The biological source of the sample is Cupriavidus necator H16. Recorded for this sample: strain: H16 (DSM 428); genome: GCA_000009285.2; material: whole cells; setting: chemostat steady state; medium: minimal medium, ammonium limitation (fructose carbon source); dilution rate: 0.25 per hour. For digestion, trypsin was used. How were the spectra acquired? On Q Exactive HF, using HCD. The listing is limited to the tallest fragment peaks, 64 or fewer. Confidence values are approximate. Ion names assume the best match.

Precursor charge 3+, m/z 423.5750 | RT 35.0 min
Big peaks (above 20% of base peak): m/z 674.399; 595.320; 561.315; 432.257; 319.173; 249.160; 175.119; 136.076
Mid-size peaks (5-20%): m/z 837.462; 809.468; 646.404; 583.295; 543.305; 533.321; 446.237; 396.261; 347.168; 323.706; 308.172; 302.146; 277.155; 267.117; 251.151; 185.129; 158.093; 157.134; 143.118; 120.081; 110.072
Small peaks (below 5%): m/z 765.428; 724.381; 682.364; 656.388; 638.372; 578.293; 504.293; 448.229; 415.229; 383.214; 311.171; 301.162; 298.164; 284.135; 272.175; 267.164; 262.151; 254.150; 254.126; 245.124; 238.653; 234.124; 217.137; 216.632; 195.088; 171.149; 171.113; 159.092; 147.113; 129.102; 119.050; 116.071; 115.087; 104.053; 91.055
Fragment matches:
H immonium 110.072
Y immonium 136.076
internal-GI-CO 143.118
y1-NH3 158.093
internal-GI 171.113
y1 175.119
internal-HG 195.088
y4²⁺ 216.632
y2-NH3 245.124
internal-IY-CO 249.160
b2 251.151
internal-GPV 254.150
y2 262.151
internal-IY 277.155
y5²⁺ 298.164
y3-H2O 301.162
y3-NH3 302.146
b3 308.172
internal-GPVG 311.171
y3 319.173
y7²⁺ 383.214
y4-NH3 415.229
y4 432.257
b5 504.293
a6 533.321
b6-H2O 543.305
b6 561.315
y5-NH3 578.293
y5 595.320
a7 646.404
b7-H2O 656.388
b7 674.399
y7 765.428
a8 809.468
b8 837.462
Rank 1: LHGPVGIYIGSR
Est. probability: 99%
Matched intensity: 83% | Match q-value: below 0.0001 | Precursor neutral mass: 1267.703 Da | Residues whose order the peaks leave open: L1-H2, P4-V5